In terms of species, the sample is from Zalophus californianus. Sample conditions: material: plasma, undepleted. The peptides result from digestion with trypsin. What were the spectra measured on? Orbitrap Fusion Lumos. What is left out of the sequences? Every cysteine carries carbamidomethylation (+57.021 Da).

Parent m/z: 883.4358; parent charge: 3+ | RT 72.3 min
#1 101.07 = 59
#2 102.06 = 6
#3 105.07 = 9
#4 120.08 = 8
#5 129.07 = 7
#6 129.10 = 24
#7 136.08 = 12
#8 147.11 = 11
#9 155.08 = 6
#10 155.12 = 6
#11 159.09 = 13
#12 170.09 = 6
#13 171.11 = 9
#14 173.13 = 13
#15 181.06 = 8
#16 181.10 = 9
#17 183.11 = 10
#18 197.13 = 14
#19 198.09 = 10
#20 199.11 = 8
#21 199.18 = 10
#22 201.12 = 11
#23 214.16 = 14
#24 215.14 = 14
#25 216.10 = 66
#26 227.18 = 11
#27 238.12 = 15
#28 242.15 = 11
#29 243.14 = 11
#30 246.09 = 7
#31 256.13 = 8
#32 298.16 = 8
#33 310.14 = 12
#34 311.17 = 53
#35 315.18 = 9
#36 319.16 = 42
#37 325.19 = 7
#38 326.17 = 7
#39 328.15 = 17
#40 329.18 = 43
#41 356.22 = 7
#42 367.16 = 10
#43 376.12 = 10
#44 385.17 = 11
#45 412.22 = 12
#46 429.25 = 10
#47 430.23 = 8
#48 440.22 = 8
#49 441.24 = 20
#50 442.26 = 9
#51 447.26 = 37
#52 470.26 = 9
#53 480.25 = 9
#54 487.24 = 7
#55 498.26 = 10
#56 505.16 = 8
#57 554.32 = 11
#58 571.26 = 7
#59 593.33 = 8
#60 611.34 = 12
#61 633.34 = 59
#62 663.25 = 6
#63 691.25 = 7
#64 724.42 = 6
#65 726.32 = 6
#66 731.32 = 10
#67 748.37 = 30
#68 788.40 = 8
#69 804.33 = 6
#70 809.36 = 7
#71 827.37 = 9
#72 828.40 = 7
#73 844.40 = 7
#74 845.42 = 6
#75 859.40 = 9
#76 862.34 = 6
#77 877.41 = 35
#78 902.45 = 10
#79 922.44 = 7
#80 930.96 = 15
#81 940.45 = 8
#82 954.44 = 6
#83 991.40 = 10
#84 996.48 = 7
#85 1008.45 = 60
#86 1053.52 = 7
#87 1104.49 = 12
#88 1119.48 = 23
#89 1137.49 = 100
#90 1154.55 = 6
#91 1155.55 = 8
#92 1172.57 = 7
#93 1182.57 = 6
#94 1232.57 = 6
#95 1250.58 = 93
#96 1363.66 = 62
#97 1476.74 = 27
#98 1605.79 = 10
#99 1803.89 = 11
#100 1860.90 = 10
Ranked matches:
  ISQLTNMGPTELLIEMEDWKGDK, probability 0.99
Theoretical neutral mass: 2647.2873 Da
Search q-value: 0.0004
Protein match: Fibrinogen beta chain (FGB, A0A6J2DE39)
Protein positions: 322-344
Order taken from the database: I1-S2, T5-N6, P9-T10, G21-D22
Fragment assignments:
1137.49,y9
1250.58,y10
216.10,int(SQ)
1363.66,y11
1008.45,y8
101.07,imm. Q
633.34,y5
311.17,b3-18
329.18,b3
319.16,y3
447.26,y4
877.41,y7
748.37,y6
1476.74,y12
129.10,y1-18
1119.48,y9-18
441.24,int(PTEL)
328.15,int(PTE)
930.96,y16^2
238.12,int(GPT-18)
197.13,int(LT-18)
214.16,int(QL-28)
215.14,int(LT)
159.09,imm. W
173.13,a2
310.14,int(PTE-18)
201.12,b2
243.14,int(EL)
554.32,int(PTELL)
1803.89,y15
242.15,int(QL)
147.11,y1
385.17,int(GPTE)
227.18,int(LL)
1605.79,y13
1860.90,y16
902.45,y15^2
376.12,int(MED)
429.25,y4-18
183.11,b2-18
199.18,int(LL-28)
198.09,int(SQ-18)
181.10,int(PT-18)
315.18,int(WK)
442.26,b4
171.11,int(PT-28)
859.40,y7-18
256.13,int(GPT)
430.23,y4-17
505.16,int(EMED)
199.11,int(PT)
1155.55,b11-17
788.40,b7
246.09,int(NM)
1172.57,b11
922.44,y16-17^2
828.40,b8-17
356.22,int(ELL)
487.24,int(DWKG)
996.48,y17^2
1232.57,y10-18
1154.55,b11-18
155.08,int(GP)
845.42,b8
102.06,imm. E